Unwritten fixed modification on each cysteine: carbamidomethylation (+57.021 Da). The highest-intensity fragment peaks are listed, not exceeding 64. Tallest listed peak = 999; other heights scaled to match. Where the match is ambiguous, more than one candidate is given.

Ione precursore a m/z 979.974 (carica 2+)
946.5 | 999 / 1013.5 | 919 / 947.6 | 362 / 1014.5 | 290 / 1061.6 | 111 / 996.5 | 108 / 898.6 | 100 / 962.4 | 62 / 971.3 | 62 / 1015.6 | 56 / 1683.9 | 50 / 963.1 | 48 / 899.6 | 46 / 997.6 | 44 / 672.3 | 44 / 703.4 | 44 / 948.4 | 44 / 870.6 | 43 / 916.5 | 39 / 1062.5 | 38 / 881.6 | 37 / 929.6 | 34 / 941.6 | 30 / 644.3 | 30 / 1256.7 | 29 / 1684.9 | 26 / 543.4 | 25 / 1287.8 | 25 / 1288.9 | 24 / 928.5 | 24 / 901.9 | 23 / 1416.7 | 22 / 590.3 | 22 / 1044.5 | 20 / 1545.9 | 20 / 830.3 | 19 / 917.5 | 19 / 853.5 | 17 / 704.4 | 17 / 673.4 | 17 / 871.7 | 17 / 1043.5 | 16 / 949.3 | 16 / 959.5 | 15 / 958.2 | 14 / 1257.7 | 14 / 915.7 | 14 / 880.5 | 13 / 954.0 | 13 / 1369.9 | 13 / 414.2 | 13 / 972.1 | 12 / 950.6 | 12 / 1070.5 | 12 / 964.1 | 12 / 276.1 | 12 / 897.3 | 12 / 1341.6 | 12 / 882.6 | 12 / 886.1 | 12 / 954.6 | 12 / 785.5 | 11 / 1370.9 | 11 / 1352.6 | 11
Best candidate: RQEEELLN(+0.98)GGEIGQETR
Chance of being right: 0.99
Other contenders: n/a
Molecular formula: C79H131N25O33
Monoisotopic mass: 1957.9341 Da
Cleavages seen: 10 of 16
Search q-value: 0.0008
Protein: Aspartyl/glutamyl-tRNA(Asn/Gln) amidotransferase subunit B (gatB, A6QIC7)
Organism: Staphylococcus aureus
Order not fixed by the main ion series: Q2-E3, G9-E11, G13-E15, T16-R17
Marked peaks:
  543.4 b4
  590.3 y5
  672.3 b5
  673.4 b5 13C
  703.4 y6
  704.4 y6 13C
  785.5 b6
  870.6 a7
  881.6 b7-NH3
  882.6 b7-NH3 13C
  898.6 b7
  899.6 b7 13C
  901.9 y16++
  928.5 y9-H2O
  929.6 y9-NH3
  946.5 y9
  947.6 y9 13C
  996.5 b8-NH3
  997.6 b8-NH3 13C
  1013.5 b8
  1014.5 b8 13C
  1044.5 y10-NH3
  1061.6 y10
  1062.5 y10 13C
  1256.7 b11
  1257.7 b11 13C
  1287.8 y12
  1288.9 y12 13C
  1416.7 y13
  1545.9 y14
  1683.9 b15
  1684.9 b15 13C

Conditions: The biological source of the sample is Staphylococcus aureus subsp. aureus str. Newman. The digestion used trypsin. Note that fragmentation was by CID. Fragments were measured at unit resolution, so match them within 0.5 m/z.